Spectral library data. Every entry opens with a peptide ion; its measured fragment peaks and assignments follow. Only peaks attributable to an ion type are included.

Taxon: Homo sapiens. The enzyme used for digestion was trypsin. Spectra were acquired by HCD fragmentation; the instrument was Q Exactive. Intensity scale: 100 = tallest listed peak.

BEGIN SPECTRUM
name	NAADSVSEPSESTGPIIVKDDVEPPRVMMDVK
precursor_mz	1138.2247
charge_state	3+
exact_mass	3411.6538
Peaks
- 147.113[3%] (y1)
- 158.092[8%] (a2)
- 186.087[17%] (b2)
- 246.181[8%] (y2)
- 257.124[9%] (b3)
- 355.124[3%] (b4-NH3)
- 372.151[9%] (b4)
- 441.172[7%] (b5-H2O)
- 459.182[8%] (b5)
- 530.255[3%] (a6)
- 536.784[3%] (y9++)
- 540.240[9%] (b6-H2O)
- 558.251[6%] (b6)
- 645.281[3%] (b7)
- 756.313[4%] (b8-H2O)
- 757.306[3%] (b8-NH3)
- 774.325[3%] (b8)
- 1069.568[3%] (y19++)
- 1070.071[6%] (y19++ isotope)
- 1072.562[17%] (y9)
- 1163.609[5%] (y21++)
- 1164.111[8%] (y21++ isotope)
- 1300.675[5%] (y11)
- 1311.164[4%] (y24-H2O++)
- 1311.666[10%] (y24-NH3++)
- 1320.174[33%] (y24++)
- 1320.673[100%] (y24++ isotope)
- 1376.191[6%] (y25-NH3++)
- 1384.694[3%] (y25++)
- 1385.195[9%] (y25++ isotope)
- 1415.695[4%] (y12)
- 1416.700[4%] (y12 isotope)
- 1419.706[4%] (y26-NH3++)
- 1428.210[12%] (y26++)
- 1530.725[3%] (y13)
- 1658.825[3%] (y14)
- 1757.890[3%] (y15)
- 1758.896[3%] (y15 isotope)
END SPECTRUM
Est. probability: 99%

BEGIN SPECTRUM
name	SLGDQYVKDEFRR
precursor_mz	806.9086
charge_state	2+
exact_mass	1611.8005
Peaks
- 112.087[6%] (R-NH3 immonium)
- 120.081[7%] (F immonium)
- 157.108[4%] (y1-H2O)
- 173.128[15%] (a2)
- 175.119[51%] (y1)
- 201.123[8%] (b2)
- 301.114[4%] (int GDQ)
- 373.170[5%] (b4)
- 478.288[10%] (y3)
- 501.231[4%] (b5)
- 556.794[7%] (y8++)
- 589.318[4%] (y4-H2O)
- 590.303[6%] (y4-NH3)
- 607.330[42%] (y4)
- 611.819[14%] (y9-H2O++)
- 612.312[30%] (y9-NH3++)
- 620.824[100%] (y9++)
- 646.282[5%] (b6-H2O)
- 664.293[7%] (b6)
- 669.827[4%] (y10-NH3++)
- 678.337[6%] (y10++)
- 698.334[9%] (y11-NH3++)
- 705.330[8%] (y5-NH3)
- 706.847[16%] (y11++)
- 722.356[8%] (y5)
- 797.900[34%] (parent-H2O++)
- 798.394[81%] (parent-NH3++)
- 833.428[9%] (y6-NH3)
- 850.450[8%] (y6)
- 932.494[8%] (y7-NH3)
- 949.518[6%] (y7)
- 988.472[5%] (b9-H2O)
- 1006.482[32%] (b9)
- 1095.559[6%] (y8-NH3)
- 1112.583[5%] (y8)
- 1135.524[6%] (b10)
- 1395.665[4%] (y11-NH3)
- 1438.693[19%] (b12)
END SPECTRUM
Est. probability: 99%